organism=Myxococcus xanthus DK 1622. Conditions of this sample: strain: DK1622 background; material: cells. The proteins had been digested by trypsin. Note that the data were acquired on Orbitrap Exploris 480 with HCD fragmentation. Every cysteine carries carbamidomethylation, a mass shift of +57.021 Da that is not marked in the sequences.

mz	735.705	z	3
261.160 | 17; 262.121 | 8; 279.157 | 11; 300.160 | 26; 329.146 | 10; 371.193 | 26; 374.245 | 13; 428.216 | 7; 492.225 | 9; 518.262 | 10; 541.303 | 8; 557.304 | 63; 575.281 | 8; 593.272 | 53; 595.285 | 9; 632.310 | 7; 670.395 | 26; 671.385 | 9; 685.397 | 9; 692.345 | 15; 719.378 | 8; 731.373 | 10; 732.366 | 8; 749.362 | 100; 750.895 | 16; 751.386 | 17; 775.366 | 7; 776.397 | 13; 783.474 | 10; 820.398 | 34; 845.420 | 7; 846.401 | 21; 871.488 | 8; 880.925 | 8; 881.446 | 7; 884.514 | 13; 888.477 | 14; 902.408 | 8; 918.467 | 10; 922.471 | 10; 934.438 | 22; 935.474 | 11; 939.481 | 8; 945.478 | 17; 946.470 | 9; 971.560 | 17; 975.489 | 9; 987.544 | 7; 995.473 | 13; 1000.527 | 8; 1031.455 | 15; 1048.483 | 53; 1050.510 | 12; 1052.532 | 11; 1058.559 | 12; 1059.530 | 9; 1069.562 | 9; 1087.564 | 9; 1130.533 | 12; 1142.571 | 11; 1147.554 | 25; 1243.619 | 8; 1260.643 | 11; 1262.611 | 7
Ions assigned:
ion	m/z
y4	492.225
y5 +T	593.272
y6 +V	692.345
y7 +G	749.362
y8 +A	820.398
y9 +N	934.438
y10 +N	1048.483
y11 +V	1147.554
y12 +L	1260.643
b3 +AVE	300.160
b4 +A	371.193
b5 +F	518.262
b6 +G	575.281
b7 +G	632.310
b8 +V	731.373
b9 +D	846.401
b10 +V	945.478
b11 +L	1058.559
y10-NH3	1031.455
y11-NH3	1130.533
y12-NH3	1243.619
int. FGG	262.121
int. GGVD	329.146
Peptide call: AVEAFGGVDVLVNNAGVTMDAR, 0.99
Theoretical neutral mass: 2204.0896 Da | Explained intensity: 51% | Backbone bonds with an ion: 16 of 21 | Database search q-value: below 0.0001 | Protein: Oxidoreductase, short chain dehydrogenase/reductase family (MXAN_0817, Q1DE43) | Protein positions: 77-98 | Residues whose order the peaks leave open: A1-E3, M19-R22
Probable co-eluting peptide: KTGVSVEGIESFSTLIPEGVR/3 at m/z 735.73, with y5 557.304, y7 783.474, b9 871.488, y9 971.560, b10 1000.527, b11 1087.564